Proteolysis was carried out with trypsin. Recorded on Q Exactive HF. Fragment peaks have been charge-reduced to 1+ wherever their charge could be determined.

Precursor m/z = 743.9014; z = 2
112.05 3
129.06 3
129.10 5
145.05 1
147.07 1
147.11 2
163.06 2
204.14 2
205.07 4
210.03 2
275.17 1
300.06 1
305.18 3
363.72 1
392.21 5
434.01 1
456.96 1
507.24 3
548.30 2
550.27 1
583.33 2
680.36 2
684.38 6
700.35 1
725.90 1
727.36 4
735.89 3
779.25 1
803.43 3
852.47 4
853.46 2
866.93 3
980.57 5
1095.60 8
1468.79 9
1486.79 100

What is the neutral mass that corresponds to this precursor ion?
By the relation M = (m/z − 1.00728) × 2, M is 1485.788 Da.

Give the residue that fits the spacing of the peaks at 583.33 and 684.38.
Delta = 101.05; match: threonine (T) (residue mass 101.05).

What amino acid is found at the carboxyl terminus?
Lysine, i.e. K.

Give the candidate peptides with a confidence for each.
RQLANTPAKDSTGK [0.99]

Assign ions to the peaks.
129.10 y(1)-H2O
147.11 y(1)
204.14 y(2)
305.18 y(3)
392.21 y(4)
507.24 y(5)
548.30 b(10)^2
583.33 b(5)
684.38 b(6)
803.43 y(8)
852.47 b(8)
980.57 b(9)
1095.60 b(10)
1486.79 parent

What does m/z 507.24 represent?
What appears at m/z 507.24 is y(5), namely the last 5 residues (DSTGK), charge 1+.